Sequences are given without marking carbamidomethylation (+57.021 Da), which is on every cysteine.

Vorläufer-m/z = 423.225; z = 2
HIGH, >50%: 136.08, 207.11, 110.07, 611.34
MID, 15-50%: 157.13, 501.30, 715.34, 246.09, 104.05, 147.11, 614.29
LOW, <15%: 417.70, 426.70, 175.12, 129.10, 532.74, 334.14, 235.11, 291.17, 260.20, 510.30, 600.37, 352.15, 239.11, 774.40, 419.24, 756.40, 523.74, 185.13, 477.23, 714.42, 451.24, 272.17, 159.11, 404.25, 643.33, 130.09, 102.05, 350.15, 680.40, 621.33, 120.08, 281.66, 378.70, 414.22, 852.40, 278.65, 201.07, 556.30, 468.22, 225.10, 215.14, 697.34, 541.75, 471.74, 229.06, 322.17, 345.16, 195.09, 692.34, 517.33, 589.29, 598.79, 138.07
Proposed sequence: AYTSYLK
Estimated confidence: 0.95
Also possible: none in contention
Chemical formula: C40H60N8O12; Bonds covered: 4 of 6; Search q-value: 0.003; Precursor neutral mass: 844.435 Da; Order not fixed by the main ion series: T3-Y5
What each peak is: 129.10 (y1-18), 130.09 (y1-17), 136.08 (Y immonium), 147.11 (y1), 207.11 (a2), 235.11 (b2), 260.20 (y2), 334.14 (internal YTS-18), 352.15 (internal YTS), 378.70 (y6-18^2), 414.22 (precursor-18^2), 611.34 (y5), 756.40 (y6-18), 774.40 (y6)
Another precursor seems to contribute: MNVPISGK/2 at m/z 423.23, with 246.09 (b2), 291.17 (y3), 345.16 (b3), 404.25 (y4), 501.30 (y5), 600.37 (y6), 714.42 (y7)

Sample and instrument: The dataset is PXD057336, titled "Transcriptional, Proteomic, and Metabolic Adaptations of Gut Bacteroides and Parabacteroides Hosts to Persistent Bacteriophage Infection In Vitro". Digestion enzyme: trypsin. The spectra come from Orbitrap Exploris 480, and fragmentation was by HCD.